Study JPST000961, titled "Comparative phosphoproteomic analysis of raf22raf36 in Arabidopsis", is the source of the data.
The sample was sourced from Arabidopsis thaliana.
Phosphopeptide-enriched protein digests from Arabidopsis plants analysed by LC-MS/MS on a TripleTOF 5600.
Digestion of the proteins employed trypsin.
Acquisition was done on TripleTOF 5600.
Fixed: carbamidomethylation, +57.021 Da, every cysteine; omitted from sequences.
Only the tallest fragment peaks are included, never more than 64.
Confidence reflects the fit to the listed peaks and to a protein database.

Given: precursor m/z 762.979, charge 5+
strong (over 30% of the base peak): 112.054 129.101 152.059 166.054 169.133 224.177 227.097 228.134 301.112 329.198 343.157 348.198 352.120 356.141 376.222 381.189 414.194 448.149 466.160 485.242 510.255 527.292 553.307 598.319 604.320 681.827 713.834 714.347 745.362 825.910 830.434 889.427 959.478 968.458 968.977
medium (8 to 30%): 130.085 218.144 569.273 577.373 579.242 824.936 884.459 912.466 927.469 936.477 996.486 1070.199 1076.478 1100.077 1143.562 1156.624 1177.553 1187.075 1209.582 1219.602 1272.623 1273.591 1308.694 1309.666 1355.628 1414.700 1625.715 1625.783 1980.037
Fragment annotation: 376.222: y(4) | 1219.602: y(12) | 824.936: y(16)²⁺ | 889.427: y(17)²⁺ +E | 968.458: y(19)²⁺ +GT | 604.320: b(6) | 830.434: b(8) +PE | 959.478: b(9) +E | 130.085: y(1)-NH3 | 936.477: y(19)-CH4SO²⁺ | 224.177: b(2)-H2O | 1209.582: b(23)-H2O²⁺
Rank 1: KLSSSTPEEPDHNKPVEGTETATRPATNAELM[Oxidation]ASAK - tentative